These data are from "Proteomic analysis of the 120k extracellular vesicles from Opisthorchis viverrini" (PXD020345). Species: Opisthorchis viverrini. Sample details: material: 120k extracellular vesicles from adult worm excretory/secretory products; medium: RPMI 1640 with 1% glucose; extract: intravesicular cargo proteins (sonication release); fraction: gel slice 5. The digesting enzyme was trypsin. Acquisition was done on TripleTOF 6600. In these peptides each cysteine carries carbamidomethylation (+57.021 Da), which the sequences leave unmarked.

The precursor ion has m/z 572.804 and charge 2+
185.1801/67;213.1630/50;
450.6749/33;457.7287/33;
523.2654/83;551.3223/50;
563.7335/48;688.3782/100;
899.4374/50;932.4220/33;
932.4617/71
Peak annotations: 551.3223 y5, 688.3782 y6, 932.4617 y8, 523.2654 y9++, 213.1630 b2, 899.4374 b8, 457.7287 y8-H2O++
Likeliest peptide: VLEDHPAHVK 0.90
PTMs: none | Molecular formula: C51H81N15O15 | Calculated monoisotopic mass: 1143.6037 Da | Bond coverage: 5 of 9 | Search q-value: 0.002